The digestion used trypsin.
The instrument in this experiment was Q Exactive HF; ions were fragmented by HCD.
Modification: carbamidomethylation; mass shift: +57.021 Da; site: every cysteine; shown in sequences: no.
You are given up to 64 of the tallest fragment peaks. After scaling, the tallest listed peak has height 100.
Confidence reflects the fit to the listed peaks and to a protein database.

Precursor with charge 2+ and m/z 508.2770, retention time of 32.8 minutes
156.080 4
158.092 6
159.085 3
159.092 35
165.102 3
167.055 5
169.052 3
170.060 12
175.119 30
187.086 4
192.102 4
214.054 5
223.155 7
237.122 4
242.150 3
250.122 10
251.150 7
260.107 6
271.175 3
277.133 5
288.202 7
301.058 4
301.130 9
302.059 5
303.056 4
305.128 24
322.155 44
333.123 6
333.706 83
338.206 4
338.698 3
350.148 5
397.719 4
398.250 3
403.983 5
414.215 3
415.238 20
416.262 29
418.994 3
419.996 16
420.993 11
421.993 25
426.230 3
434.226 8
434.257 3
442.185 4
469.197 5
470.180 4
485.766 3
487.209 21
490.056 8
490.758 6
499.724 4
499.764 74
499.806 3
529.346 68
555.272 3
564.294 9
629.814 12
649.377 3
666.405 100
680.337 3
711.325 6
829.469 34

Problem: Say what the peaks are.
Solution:
175.119,y1
288.202,y2
416.262,y3
529.346,y4
666.405,y5
333.706,y5 2+
829.469,y6
415.238,y6 2+
350.148,b2
487.209,b3
158.092,y1-NH3
271.175,y2-NH3
398.250,y3-H2O
649.377,y5-NH3
469.197,b3-H2O
711.325,b5-NH3
322.155,a2
499.764,precursor-NH3 2+
223.155,internal HL-CO
242.150,internal LQ
251.150,internal HL
301.130,internal YH
414.215,internal YHL
159.092,Imm-W

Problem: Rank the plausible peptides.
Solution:
- WYHLQLR (99%)

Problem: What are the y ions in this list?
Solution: y1, y2, y3, y4, y5 and y6.